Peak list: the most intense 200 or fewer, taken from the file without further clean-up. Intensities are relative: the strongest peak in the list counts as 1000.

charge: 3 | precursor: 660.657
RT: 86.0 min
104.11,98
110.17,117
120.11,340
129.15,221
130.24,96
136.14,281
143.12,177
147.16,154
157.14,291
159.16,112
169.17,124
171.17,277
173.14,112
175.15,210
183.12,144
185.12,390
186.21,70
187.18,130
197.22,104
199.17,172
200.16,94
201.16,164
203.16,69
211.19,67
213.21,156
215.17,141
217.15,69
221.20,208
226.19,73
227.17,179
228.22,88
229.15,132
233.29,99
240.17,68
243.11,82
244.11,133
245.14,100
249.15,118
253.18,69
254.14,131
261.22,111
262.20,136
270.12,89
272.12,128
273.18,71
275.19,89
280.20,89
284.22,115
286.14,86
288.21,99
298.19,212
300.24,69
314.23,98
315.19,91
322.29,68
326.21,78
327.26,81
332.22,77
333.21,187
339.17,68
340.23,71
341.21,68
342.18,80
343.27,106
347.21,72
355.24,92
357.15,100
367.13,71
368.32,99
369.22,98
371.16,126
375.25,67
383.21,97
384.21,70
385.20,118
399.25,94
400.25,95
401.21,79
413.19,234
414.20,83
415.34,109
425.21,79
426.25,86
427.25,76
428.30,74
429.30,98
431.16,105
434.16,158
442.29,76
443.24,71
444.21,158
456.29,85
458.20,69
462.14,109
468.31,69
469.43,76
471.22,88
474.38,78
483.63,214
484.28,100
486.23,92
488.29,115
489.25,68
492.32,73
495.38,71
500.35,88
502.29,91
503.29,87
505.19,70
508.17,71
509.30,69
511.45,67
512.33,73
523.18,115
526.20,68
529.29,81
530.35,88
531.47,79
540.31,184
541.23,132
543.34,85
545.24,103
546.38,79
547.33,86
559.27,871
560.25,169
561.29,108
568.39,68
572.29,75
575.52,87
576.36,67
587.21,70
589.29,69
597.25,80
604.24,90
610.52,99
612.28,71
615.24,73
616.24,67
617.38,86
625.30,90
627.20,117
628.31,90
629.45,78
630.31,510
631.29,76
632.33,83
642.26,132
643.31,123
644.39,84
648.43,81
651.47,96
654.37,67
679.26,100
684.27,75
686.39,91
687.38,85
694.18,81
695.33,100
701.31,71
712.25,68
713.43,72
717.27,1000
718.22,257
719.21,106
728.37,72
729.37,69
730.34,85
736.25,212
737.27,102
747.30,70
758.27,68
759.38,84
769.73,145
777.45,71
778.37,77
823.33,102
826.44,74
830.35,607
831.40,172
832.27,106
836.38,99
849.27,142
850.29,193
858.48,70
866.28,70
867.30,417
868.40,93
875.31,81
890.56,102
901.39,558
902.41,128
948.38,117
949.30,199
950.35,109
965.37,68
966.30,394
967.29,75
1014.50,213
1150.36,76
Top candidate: TFNC[Carbamidomethyl]GVGMVIALSAPEADK
Match confidence: 0.99
Alternative assignments: none
Mods: carbamidomethylation on C4 | Chemical formula: C85H138N22O28S2 | Calculated monoisotopic mass: 1978.9492 Da | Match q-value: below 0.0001
Labelled peaks: y7 at 717.27, y5 at 559.27, y8 at 830.35, y9 at 901.39, y6 at 630.31, b8 at 867.30, b9 at 966.30, imm F at 120.11, b9(2+) at 483.63, y10 at 1014.50, b7 at 736.25, b8-NH3 at 850.29, y3 at 333.21, b10(2+) at 540.31, y8 iso1 at 831.40, y5 iso1 at 560.25, b8-H2O at 849.27, y2-H2O at 244.11, y9 iso1 at 902.41, b2 at 249.15, b4 at 523.18, y4 at 462.14, b7 iso1 at 737.27, b6 at 679.26, y13(2+) at 651.47, b8 iso1 at 868.40, b12(2+) at 632.33, y6 iso1 at 631.29, b9 iso1 at 967.29, y6-H2O at 612.28

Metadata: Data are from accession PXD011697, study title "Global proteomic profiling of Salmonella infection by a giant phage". Sampled organism(s): Salmonella phage SPN3US. The sample: material: cells; medium: M9CA medium with glucose. Proteolysis: trypsin. The instrument used was Orbitrap Fusion Lumos. The fragment scans are low resolution (about ±0.5 m/z).